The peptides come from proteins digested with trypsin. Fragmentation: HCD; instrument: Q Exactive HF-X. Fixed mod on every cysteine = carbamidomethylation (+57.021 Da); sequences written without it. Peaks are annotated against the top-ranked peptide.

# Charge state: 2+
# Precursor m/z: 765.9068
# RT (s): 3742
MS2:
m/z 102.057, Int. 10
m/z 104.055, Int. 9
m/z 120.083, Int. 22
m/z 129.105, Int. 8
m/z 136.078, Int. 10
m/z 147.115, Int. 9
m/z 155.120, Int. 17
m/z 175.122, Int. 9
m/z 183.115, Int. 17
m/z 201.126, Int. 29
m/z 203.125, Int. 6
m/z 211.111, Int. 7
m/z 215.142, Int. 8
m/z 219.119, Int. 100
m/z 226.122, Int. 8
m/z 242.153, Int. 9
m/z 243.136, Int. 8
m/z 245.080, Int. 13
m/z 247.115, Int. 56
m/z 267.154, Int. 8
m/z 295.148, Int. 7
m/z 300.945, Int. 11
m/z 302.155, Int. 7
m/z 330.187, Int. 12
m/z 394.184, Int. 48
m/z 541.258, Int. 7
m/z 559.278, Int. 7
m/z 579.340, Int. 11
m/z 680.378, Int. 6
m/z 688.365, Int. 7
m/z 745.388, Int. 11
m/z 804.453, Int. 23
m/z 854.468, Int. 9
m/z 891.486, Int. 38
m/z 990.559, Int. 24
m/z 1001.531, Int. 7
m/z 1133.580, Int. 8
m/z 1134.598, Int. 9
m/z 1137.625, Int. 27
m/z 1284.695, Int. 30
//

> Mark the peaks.
219.119 = a(2), 247.115 = b(2), 394.184 = b(3), 891.486 = y(7), 1284.695 = y(10), 1137.625 = y(9), 990.559 = y(8), 804.453 = y(6), 120.083 = imm. F, 183.115 = b(2)-CH4SO, 330.187 = b(3)-CH4SO, 579.340 = y(4), 104.055 = imm. M, 147.115 = y(1), 129.105 = y(1)-H2O, 226.122 = int. PQ, 267.154 = int. FF-CO, 541.258 = b(4), 559.278 = int. PQWF, 295.148 = int. FF

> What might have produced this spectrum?
M(ox)VFFVSPQWFVK (prob. 99%)

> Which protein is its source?
Protein DltD (dltD, A0A291KH91, Brochothrix thermosphacta), residues 123 to 134.

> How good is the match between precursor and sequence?
Expected m/z 765.8943; deviation +16.3 ppm.